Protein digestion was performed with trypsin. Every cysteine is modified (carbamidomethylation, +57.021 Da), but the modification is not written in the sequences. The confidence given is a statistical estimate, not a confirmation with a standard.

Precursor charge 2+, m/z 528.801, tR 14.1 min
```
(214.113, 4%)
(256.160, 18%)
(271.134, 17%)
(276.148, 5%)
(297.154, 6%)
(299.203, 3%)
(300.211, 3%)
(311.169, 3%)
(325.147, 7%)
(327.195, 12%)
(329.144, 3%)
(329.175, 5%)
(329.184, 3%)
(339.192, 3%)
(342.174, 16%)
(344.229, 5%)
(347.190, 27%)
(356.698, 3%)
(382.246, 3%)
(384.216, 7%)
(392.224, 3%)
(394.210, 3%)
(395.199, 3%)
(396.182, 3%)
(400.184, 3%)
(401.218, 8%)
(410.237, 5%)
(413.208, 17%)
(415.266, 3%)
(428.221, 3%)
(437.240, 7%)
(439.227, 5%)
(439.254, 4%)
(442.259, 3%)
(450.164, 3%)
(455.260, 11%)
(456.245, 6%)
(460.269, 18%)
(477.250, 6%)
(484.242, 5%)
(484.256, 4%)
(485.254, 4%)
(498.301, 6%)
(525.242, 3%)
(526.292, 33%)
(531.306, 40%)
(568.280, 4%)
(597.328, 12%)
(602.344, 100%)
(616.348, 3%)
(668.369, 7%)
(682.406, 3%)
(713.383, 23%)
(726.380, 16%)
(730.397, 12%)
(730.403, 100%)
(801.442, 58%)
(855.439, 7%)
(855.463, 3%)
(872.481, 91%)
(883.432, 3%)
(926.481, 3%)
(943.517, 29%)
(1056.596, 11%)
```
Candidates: {"LAAAQAAIAEK": "99%"}
Modified residues: none | Share of listed intensity explained: 76% | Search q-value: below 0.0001
Interpreted peaks:
ion	m/z
b3	256.160
y2	276.148
a4	299.203
b4	327.195
y3-18	329.184
int AAAQ	342.174
y3	347.190
y7-18^2+	356.698
y8-18^2+	392.224
y8^2+	401.218
y9-17^2+	428.221
b5-18	437.240
y4-18	442.259
b5	455.260
y4	460.269
a6	498.301
b6	526.292
y5	531.306
b7	597.328
y6	602.344
y7-17	713.383
y7	730.403
y8	801.442
y9-17	855.463
y9	872.481
y10-17	926.481
y10	943.517
p	1056.596